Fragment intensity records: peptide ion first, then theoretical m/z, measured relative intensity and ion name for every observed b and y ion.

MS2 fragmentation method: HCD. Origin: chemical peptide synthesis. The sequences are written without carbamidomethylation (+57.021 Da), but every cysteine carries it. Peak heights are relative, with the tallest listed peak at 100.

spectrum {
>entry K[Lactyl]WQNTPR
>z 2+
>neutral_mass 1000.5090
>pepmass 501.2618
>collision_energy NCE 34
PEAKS
175.119 ... 12 (y1)
272.172 ... 19 (y2)
373.219 ... 8 (y3)
387.203 ... 17 (b2)
401.204 ... 1 (y6(2+))
487.262 ... 29 (y4)
515.261 ... 6 (b3)
615.321 ... 100 (y5)
629.304 ... 2 (b4)
730.352 ... 1 (b5)
801.400 ... 58 (y6)
}

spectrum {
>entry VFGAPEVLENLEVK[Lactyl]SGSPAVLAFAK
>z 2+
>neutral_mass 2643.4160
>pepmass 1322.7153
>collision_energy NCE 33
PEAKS
147.113 ... 28 (y1)
218.150 ... 43 (y2)
247.144 ... 32 (b2)
304.166 ... 96 (b3)
365.218 ... 57 (y3)
375.203 ... 24 (b4)
436.255 ... 68 (y4)
472.255 ... 4 (b5)
549.340 ... 71 (y5)
601.298 ... 34 (b6)
648.408 ... 30 (y6)
700.366 ... 20 (b7)
719.445 ... 5 (y7)
813.451 ... 12 (b8)
816.498 ... 100 (y8)
903.530 ... 20 (y9)
942.493 ... 4 (b9)
960.551 ... 35 (y10)
1022.570 ... 4 (y19(2+))
1047.583 ... 67 (y11)
1056.536 ... 3 (b10)
1169.620 ... 7 (b11)
1247.699 ... 54 (y12)
1346.768 ... 28 (y13)
1475.810 ... 25 (y14)
1588.895 ... 10 (y15)
1702.937 ... 9 (y16)
1831.980 ... 9 (y17)
1945.064 ... 5 (y18)
}

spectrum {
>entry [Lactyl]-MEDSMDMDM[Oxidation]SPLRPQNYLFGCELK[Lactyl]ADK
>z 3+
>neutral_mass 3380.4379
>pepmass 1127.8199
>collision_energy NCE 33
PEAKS
147.113 ... 39 (y1)
262.140 ... 58 (y2)
333.177 ... 66 (y3)
533.293 ... 100 (y4)
646.377 ... 41 (y5)
775.420 ... 28 (y6)
992.472 ... 28 (y8)
}

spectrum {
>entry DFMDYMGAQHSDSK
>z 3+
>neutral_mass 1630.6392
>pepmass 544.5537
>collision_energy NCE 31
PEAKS
147.113 ... 100 (y1)
218.606 ... 1 (y4(2+))
234.145 ... 69 (y2)
263.103 ... 67 (b2)
349.172 ... 86 (y3)
394.143 ... 7 (b3)
415.194 ... 14 (y8(2+))
436.204 ... 16 (y4)
480.714 ... 18 (y9(2+))
562.245 ... 7 (y10(2+))
573.263 ... 22 (y5)
619.759 ... 14 (y11(2+))
685.279 ... 14 (y12(2+))
701.321 ... 14 (y6)
772.358 ... 23 (y7)
829.380 ... 56 (y8)
960.420 ... 47 (y9)
1123.484 ... 7 (y10)
1238.511 ... 1 (y11)
}

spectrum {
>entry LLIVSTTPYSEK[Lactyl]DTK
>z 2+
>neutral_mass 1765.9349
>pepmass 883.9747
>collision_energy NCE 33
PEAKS
147.113 ... 10 (y1)
227.175 ... 100 (b2)
248.160 ... 7 (y2)
340.259 ... 36 (b3)
363.187 ... 5 (y3)
439.328 ... 5 (b4)
520.251 ... 5 (y8(2+))
563.304 ... 24 (y4)
570.775 ... 2 (y9(2+))
692.346 ... 8 (y5)
779.378 ... 16 (y6)
942.441 ... 7 (y7)
1039.494 ... 82 (y8)
1140.542 ... 19 (y9)
1241.590 ... 18 (y10)
1328.622 ... 41 (y11)
1427.690 ... 23 (y12)
1540.774 ... 6 (y13)
}

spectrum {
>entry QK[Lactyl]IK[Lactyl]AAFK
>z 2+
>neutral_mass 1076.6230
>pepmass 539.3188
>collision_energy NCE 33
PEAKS
147.113 ... 51 (y1)
294.181 ... 49 (y2)
318.689 ... 3 (y5(2+))
329.182 ... 17 (b2)
365.218 ... 32 (y3)
375.231 ... 12 (y6(2+))
436.255 ... 62 (y4)
442.266 ... 7 (b3)
475.289 ... 6 (y7(2+))
636.372 ... 88 (y5)
713.419 ... 2 (b5)
749.456 ... 100 (y6)
784.456 ... 2 (b6)
931.525 ... 3 (b7)
949.572 ... 12 (y7)
}